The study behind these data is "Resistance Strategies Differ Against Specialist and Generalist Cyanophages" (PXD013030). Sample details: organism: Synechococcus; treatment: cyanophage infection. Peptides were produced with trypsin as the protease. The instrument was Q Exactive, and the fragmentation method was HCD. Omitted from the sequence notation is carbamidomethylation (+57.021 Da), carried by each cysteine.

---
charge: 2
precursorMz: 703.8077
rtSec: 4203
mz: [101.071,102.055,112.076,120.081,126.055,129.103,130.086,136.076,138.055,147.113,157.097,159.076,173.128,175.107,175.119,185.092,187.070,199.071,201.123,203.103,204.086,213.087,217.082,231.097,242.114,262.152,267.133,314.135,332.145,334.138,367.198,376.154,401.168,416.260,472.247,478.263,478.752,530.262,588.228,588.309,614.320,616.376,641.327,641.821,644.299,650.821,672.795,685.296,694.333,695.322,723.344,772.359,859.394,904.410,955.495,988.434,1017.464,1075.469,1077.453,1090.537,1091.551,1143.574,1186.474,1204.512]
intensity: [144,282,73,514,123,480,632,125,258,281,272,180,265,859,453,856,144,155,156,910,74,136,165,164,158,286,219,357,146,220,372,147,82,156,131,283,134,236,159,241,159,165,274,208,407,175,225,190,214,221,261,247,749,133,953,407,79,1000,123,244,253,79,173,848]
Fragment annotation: Imm-Q 101.071 | Imm-E 102.055 | y1-18 129.103 | y1-17 130.086 | Imm-Y 136.076 | y1 147.113 | a2 175.107 | b2-18 185.092 | int(ES-18) 199.071 | b2 203.103 | int(TE-18) 213.087 | int(ES) 217.082 | int(TE) 231.097 | b3-18 314.135 | b3 332.145 | y3 367.198 | b4-18 401.168 | y4 530.262 | y5 644.299 | y6 772.359 | y7 859.394 | y8 988.434 | y9 1075.469 | y10 1204.512
Hits:
* TTESESQNYGYK (99%)
Mods: none; Formula: C59H87N15O25; Error: +0.8 ppm; Share of listed intensity explained: 53%; Bonds covered: 9 of 11; Observed mass: 1405.601 Da; Residues the ladder does not order: G10-Y11